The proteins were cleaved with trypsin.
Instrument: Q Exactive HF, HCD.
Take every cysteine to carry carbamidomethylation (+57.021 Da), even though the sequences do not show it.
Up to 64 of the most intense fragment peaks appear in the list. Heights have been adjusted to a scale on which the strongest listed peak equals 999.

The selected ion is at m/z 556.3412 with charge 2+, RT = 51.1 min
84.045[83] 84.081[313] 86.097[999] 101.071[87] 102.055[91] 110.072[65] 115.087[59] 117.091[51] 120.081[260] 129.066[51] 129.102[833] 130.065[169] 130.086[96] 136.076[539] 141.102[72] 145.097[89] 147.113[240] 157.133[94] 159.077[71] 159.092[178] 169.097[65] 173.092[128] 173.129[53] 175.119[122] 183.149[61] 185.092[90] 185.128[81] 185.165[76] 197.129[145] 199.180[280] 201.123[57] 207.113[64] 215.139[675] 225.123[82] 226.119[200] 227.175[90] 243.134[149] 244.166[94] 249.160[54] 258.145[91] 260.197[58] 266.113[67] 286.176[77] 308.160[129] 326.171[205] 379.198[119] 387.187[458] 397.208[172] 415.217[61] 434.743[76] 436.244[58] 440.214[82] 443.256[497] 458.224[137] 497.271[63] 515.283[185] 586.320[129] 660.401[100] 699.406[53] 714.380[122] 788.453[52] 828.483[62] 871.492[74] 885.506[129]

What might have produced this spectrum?
LLPQVDSVLK
Probability: 0.99
Other candidates: none found

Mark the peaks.
L/I immonium = 86.097 | y1-H2O = 129.102 | y8^2 = 443.256 | K-NH3 immonium = 84.081 | a2 = 199.180 | y1 = 147.113 | y8 = 885.506 | y1-NH3 = 130.086 | b2 = 227.175 | Q immonium = 101.071 | Q-NH3 immonium = 84.045 | PQVD internal = 440.214 | y8-NH3^2 = 434.743 | DSVL internal = 415.217 | y2 = 260.197 | y7 = 788.453

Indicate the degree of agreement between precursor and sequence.
Against the calculated m/z of 556.3397, the error is +2.7 ppm.